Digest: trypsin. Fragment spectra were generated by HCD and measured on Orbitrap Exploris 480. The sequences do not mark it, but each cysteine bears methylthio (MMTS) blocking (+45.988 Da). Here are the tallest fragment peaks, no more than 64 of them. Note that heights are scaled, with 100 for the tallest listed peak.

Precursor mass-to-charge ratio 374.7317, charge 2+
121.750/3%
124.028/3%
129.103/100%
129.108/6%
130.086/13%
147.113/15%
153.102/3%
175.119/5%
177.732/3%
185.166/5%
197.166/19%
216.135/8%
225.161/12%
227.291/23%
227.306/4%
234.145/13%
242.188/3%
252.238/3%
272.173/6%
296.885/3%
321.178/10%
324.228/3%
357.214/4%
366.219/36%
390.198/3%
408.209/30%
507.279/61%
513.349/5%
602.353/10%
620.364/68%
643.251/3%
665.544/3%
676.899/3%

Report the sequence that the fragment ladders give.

Since the precursor at m/z 374.7317 has charge 2+, its neutral mass is 747.449 Da.

y series read C-terminus first; origin at water plus a proton (19.018):
y1 147.113: +128.095 = K
y2 234.145: +87.032 = S
y3 321.178: +87.033 = S
y4 408.209: +87.031 = S
y5 507.279: +99.070 = V
y6 620.364: +113.085 = L/I
Delta mass, final y ion to intact peptide (MH+): 128.09 = K

Start at 1.007 (a proton) and follow the b series from the N-terminus:
b2 242.188: +241.181 = a mass that would fit K + L/I
b ion 602.353: +360.165 = a gap that this step does not resolve
MH+ less water exceeds the last b ion by 128.09, corresponding to K

The peptide assignment is KLVSSSK, for which the calculated mass is 747.449 Da. The steps do not tell L from I, so the letters chosen there are not shown by the ladders.

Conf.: near certain
Annotated peaks: y1-H2O+ = 129.103, y1-NH3+ = 130.086, y1+ = 147.113, y2-H2O+ = 216.135, b2-NH3+ = 225.161, y2+ = 234.145, b2+ = 242.188, y3+ = 321.178, b3-NH3+ = 324.228, precursor-NH3++ = 366.219, y4-H2O+ = 390.198, y4+ = 408.209, y5+ = 507.279, b6+ = 602.353, y6+ = 620.364